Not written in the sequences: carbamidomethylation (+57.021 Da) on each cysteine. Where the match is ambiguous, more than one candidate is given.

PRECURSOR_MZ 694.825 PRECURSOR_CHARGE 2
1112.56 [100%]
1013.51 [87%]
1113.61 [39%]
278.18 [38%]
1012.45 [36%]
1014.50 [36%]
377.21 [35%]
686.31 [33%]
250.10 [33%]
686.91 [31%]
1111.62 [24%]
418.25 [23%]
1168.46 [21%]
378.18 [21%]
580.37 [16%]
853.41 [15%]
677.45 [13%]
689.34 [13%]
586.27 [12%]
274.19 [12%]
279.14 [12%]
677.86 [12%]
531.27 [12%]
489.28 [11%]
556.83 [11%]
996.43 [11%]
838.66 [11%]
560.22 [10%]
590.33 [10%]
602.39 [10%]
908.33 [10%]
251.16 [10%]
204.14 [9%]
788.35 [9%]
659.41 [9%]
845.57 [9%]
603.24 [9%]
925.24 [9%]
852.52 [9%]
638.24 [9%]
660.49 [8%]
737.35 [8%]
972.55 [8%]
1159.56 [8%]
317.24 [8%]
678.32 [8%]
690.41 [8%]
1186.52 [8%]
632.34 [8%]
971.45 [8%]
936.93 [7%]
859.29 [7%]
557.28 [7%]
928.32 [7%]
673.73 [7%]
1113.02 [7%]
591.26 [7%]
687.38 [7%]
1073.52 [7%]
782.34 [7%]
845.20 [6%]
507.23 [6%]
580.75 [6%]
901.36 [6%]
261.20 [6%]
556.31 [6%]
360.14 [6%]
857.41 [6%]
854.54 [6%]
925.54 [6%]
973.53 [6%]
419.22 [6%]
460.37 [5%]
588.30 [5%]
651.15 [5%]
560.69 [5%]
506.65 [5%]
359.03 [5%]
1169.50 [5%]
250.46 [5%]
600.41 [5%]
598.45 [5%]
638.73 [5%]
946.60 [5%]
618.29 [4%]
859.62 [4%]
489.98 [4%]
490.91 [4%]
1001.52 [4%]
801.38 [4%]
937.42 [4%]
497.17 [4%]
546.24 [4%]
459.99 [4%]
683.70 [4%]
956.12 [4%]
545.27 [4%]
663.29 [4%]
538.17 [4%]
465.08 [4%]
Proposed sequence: NYVCYEAATIGK
Assignment confidence: 0.99
Alternatives: none
Modified residues: only the fixed ones
Molecular formula: C61H93N15O20S
Matched intensity: 26%
From protein: glucose-6-phosphate 1-epimerase (AB1Y20_018758, A0AB34JSC0)
Location: 253-264
Precursor neutral mass: 1387.635 Da
Order not shown by the fragments: N1-Y2, G11-K12
Peak identities:
278.18: b2
1012.45: y9
377.21: b3
250.10: a2
1111.62: y10
418.25: y4
1168.46: b10-NH3
689.34: y7
489.28: y5
560.22: y6
204.14: y2
852.52: y8
317.24: y3
690.41: y7 M+1
971.45: b8
261.20: b2-NH3
556.31: y10²⁺
360.14: b3-NH3
419.22: y4 M+1
1169.50: b10-NH3 M+1

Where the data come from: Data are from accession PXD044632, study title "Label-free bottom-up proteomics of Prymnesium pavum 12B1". Sample from Prymnesium parvum. Sample details: strain: 12B1; material: lyophilized cell pellet; extract: tryptic peptides (urea/SDS lysate). Enzyme used for proteolysis: trypsin. Tandem mass spectra were obtained on Orbitrap Fusion by means of CID fragmentation. Expect fragment mass errors of up to 0.5 m/z.